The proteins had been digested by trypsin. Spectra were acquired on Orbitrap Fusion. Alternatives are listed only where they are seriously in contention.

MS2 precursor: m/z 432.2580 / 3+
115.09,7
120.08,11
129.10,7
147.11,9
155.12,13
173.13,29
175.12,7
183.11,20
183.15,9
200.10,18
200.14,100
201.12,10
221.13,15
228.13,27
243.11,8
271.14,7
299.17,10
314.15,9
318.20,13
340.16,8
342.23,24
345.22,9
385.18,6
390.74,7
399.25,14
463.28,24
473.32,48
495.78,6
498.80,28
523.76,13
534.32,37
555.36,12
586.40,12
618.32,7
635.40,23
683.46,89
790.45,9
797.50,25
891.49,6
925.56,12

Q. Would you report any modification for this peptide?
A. No modifications to list.

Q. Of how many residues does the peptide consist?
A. 13 amino acid residues.

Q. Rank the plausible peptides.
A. NLAAGANPIGLRK - near certain

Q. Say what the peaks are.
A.
y_1-H2O	129.10
y_1	147.11
int. AAG	200.10
a_2	200.14
b_2	228.13
int. GAN	243.11
int. AAGA	271.14
b_3	299.17
int. AGAN	314.15
int. GANP	340.16
y_6(2+)	342.23
y_7-NH3(2+)	390.74
y_7(2+)	399.25
y_9(2+)	463.28
y_4	473.32
y_10(2+)	498.80
y_11(2+)	534.32
y_5	586.40
y_6	683.46
y_7	797.50
y_9	925.56

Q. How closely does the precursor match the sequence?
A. The m/z calculates to 432.2578, so the error is +0.3 ppm.

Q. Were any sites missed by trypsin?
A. No cut occurred after R12, so the count is 1.

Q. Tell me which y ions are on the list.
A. y1, y4, y5, y6, y7, y9, y10 and y11.